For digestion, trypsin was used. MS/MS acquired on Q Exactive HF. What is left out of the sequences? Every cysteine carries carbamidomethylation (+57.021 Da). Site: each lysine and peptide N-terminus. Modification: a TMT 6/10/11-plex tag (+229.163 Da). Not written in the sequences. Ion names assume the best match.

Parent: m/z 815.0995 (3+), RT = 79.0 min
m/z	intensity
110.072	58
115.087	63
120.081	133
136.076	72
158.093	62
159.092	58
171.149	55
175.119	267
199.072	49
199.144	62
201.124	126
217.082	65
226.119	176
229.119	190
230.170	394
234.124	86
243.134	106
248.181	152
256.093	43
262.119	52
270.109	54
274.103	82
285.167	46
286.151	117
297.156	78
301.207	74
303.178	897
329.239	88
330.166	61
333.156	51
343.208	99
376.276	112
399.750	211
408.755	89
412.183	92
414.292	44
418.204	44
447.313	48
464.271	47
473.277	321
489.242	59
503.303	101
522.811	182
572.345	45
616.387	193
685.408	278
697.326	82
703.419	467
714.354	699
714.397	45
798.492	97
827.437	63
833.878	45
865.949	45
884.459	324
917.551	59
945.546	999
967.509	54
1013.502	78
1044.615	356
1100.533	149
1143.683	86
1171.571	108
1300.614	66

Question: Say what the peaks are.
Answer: 175.119 = y1 +R; 303.178 = y2 +Q; 418.204 = y3 +D; 489.242 = y4 +A; 714.354 = y6 +PQ; 827.437 = y7 +L; 884.459 = y8 +G; 1013.502 = y9 +E; 1100.533 = y10 +S; 1171.571 = y11 +A; 1300.614 = y12 +E; 329.239 = b1 +V; 503.303 = b3 +SS; 616.387 = b4 +L; 703.419 = b5 +S; 945.546 = b7 +LE; 1044.615 = b8 +V; 1143.683 = b9 +V; 158.093 = y1-NH3; 285.167 = y2-H2O; 286.151 = y2-NH3; 697.326 = y6-NH3; 685.408 = b5-H2O; 798.492 = b6-H2O; 917.551 = a7; 171.149 = internal VV-CO; 199.072 = internal SE-H2O; 199.144 = internal VV; 201.124 = internal SL; 217.082 = internal SE; 226.119 = internal PQ; 229.119 = internal EV; 243.134 = internal LE; 256.093 = internal SEG-H2O; 274.103 = internal SEG; 297.156 = internal PQA; 330.166 = internal SLE; 412.183 = internal PQAD; 230.170 = whole tag

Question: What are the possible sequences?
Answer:
  VSSLSLEVVEASEGLPQADQR, confident, 99%

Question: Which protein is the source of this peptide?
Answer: Uncharacterized protein (Synpcc7942_0843, Q31PZ5), residues 70 to 90.

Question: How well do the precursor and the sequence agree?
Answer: That is an error of -1.6 ppm, since the calculated m/z is 815.1008.